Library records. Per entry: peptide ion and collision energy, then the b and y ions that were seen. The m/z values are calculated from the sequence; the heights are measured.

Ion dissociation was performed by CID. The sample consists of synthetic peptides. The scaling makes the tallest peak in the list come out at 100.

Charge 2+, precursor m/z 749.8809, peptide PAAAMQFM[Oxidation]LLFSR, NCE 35
> 717.3389 100.00 b7;
> 929.4913 80.66 y7;
> 409.2194 56.45 y3;
> 1057.5499 50.00 y8;
> 1090.5424 37.08 b10;
> 1188.5905 32.25 y9;
> 522.3035 29.03 y4;
> 635.3875 27.42 y5;
> 570.2704 22.58 b6;
> 665.8359 22.58 y11^2+;
> 782.4229 22.58 y6;
> 1259.6276 22.58 y10;
> 701.3545 20.97 y12^2+;
> 311.1714 17.74 b4;
> 442.2119 16.13 b5;
> 594.7988 16.13 y9^2+;
> 1237.6108 16.13 b11;
> 240.1343 14.51 b3;
> 262.1510 14.51 y2;
> 1330.6647 14.51 y11;
> 977.4583 12.90 b9;
> 1324.6428 9.68 b12;
> 391.7151 8.06 y6^2+;
> 630.3174 8.06 y10^2+;
> 864.3743 8.06 b8;
> 529.2786 4.84 y8^2+;
> 465.2493 3.23 y7^2+

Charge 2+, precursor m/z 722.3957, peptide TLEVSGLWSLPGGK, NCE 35
> 1086.5830 100.00 b10;
> 358.2085 93.21 y4;
> 1001.5414 37.28 y10;
> 744.4039 35.60 y7;
> 471.2926 32.20 y5;
> 558.3246 30.52 y6;
> 973.4989 30.52 b9;
> 700.3876 25.42 b7;
> 914.5094 23.73 y9;
> 886.4669 22.03 b8;
> 1100.6099 13.56 y11;
> 615.3299 11.87 y12^2+;
> 1229.6525 10.17 y12;
> 857.4880 8.47 y8;
> 344.1816 6.78 b3;
> 443.2500 6.78 b4;
> 530.2820 5.08 b5;
> 587.3035 5.08 b6;
> 1297.6787 5.08 b13;
> 261.1557 3.39 y3;
> 1183.6357 3.39 b11;
> 215.1390 1.70 b2;
> 671.8719 1.70 y13^2+

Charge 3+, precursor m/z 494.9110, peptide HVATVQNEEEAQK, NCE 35
> 488.2225 100.00 y8^2+;
> 604.2937 64.40 y5;
> 440.2196 44.07 b8^2+;
> 318.6768 37.28 b6^2+;
> 508.2878 37.28 b5;
> 668.8101 35.60 b12^2+;
> 636.3464 30.52 b6;
> 424.1932 28.81 y7^2+;
> 847.3792 28.81 y7;
> 475.2511 25.42 y4;
> 375.6983 20.34 b7^2+;
> 409.2194 18.64 b4;
> 367.1718 13.56 y6^2+;
> 569.2622 13.56 b10^2+;
> 733.3363 13.56 y6;
> 750.3893 8.47 b7;
> 147.1128 6.78 y1;
> 346.2085 6.78 y3;
> 173.6079 5.08 y3^2+;
> 254.6475 5.08 b5^2+;
> 275.1714 5.08 y2;
> 504.7409 5.08 b9^2+;
> 237.1346 3.39 b2;
> 588.2806 3.39 y10^2+;
> 879.4319 3.39 b8;
> 302.6505 1.70 y5^2+

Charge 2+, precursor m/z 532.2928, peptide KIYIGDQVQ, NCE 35
> 917.5091 100.00 b8;
> 518.3337 68.02 b4;
> 659.3359 37.99 y6;
> 546.2518 31.01 y5;
> 405.2496 29.00 b3;
> 818.4407 20.00 b7;
> 822.3992 16.00 y7;
> 246.1448 11.00 y2;
> 459.2582 9.00 b8^2+;
> 690.3821 9.00 b6;
> 489.2303 8.00 y4;
> 935.4833 8.00 y8;
> 575.3552 7.00 b5;
> 374.2034 6.00 y3;
> 242.1863 5.00 b2;
> 409.7240 3.00 b7^2+

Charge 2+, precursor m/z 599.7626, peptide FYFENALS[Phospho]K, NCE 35
> 888.3863 100.00 y7;
> 311.1390 48.00 b2;
> 427.1952 29.00 y3;
> 612.2753 15.00 y5;
> 587.2500 14.00 b4;
> 314.1112 11.00 y2;
> 741.3179 11.00 y6;
> 458.2074 9.00 b3;
> 444.6968 5.00 y7^2+;
> 498.2323 5.00 y4;
> 885.4141 5.00 b7;
> 1051.4496 5.00 y8;
> 772.3301 4.00 b6;
> 701.2930 3.00 b5;
> 1052.4125 3.00 b8;
> 371.1626 1.00 y6^2+

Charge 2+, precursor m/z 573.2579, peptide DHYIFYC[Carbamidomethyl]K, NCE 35
> 893.4226 100.00 y6;
> 253.0931 58.01 b2;
> 730.3593 54.98 y5;
> 515.7444 47.00 y7^2+;
> 416.1565 42.99 b3;
> 617.2752 36.01 y4;
> 529.2405 18.99 b4;
> 470.2068 13.00 y3;
> 676.3090 10.00 b5;
> 999.4029 9.00 b7;
> 307.1435 8.00 y2;
> 839.3723 8.00 b6

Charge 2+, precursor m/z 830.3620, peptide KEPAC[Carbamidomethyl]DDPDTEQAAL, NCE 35
> 764.8146 100.00 b14^2+;
> 729.2961 54.98 b13^2+;
> 844.4047 12.00 y8;
> 816.3193 11.00 b7;
> 693.7775 10.00 b12^2+;
> 1402.5791 8.00 y13;
> 1258.4893 7.00 b11;
> 701.2923 6.00 b6;
> 1386.5479 6.00 b12;
> 1028.3989 4.00 b9;
> 1129.4467 4.00 b10;
> 586.2654 3.00 b5;
> 959.4316 3.00 y9;
> 402.2347 2.00 y4;
> 426.2347 2.00 b4;
> 531.2773 2.00 y5;
> 629.7482 2.00 b11^2+;
> 632.3250 2.00 y6;
> 747.3519 2.00 y7;
> 1074.4586 2.00 y10;
> 1234.4893 2.00 y11;
> 1457.5850 1.00 b13

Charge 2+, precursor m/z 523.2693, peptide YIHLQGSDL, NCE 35
> 457.7220 100.00 b8^2+;
> 914.4366 64.01 b8;
> 655.3562 56.98 b5;
> 799.4097 42.99 b7;
> 247.1288 33.01 y2;
> 414.2136 24.00 b3;
> 391.1823 23.00 y4;
> 769.3839 20.00 y7;
> 712.3777 12.00 b6;
> 632.3250 11.00 y6;
> 277.1547 10.00 b2;
> 334.1609 4.00 y3;
> 441.7376 3.00 y8^2+;
> 527.2977 3.00 b4;
> 882.4680 3.00 y8;
> 385.1956 2.00 y7^2+;
> 400.2085 2.00 b7^2+